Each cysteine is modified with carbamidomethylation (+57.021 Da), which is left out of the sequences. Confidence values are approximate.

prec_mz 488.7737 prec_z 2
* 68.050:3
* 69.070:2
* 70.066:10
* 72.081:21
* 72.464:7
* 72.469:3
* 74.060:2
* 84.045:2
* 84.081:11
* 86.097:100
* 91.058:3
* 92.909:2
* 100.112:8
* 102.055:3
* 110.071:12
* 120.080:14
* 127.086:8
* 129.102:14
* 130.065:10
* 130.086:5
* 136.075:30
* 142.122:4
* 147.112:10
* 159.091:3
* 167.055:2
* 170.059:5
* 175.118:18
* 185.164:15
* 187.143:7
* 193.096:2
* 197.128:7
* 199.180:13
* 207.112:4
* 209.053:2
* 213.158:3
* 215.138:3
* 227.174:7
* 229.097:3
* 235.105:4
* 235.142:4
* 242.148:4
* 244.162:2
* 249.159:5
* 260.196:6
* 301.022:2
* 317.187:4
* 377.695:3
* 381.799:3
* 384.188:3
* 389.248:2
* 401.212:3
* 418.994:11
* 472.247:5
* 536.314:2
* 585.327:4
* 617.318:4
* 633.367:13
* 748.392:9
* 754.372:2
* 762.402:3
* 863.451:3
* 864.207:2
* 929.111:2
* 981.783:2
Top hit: ITEPFLTR
Certainty: secure, 99%
Modifications: none
Monoisotopic mass: 975.5389 Da
Precursor error: -6.2 ppm
Matched intensity: 40%
Cleavages seen: 6 of 7
Protein's organism: Nitrospira moscoviensis
Measured neutral mass: 975.533 Da
Interpreted peaks:
- 86.097: imm(L/I)
- 175.118: y1
- 120.080: imm(F)
- 633.367: y5
- 70.066: imm(P)
- 187.143: a2
- 197.128: b2-H2O
- 317.187: y5++
- 102.055: imm(E)
- 215.138: b2
- 762.402: y6
- 863.451: y7
- 389.248: y3
- 536.314: y4
- 84.045: imm(E-H2O)
- 74.060: imm(T)

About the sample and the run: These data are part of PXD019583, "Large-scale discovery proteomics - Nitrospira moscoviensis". Species sampled: Nitrospira moscoviensis. Sample details: run type: fraction series; strain: M-1; genome: NZ_CP011801.1; material: cells; medium: NOB mineral salts medium with nitrite; setting: membrane bioreactor, steady state; extract: soluble protein fraction, high pH reversed-phase fractionated; fraction: high pH fraction 5. Protease for the digest: trypsin. Instrument of acquisition: Q Exactive.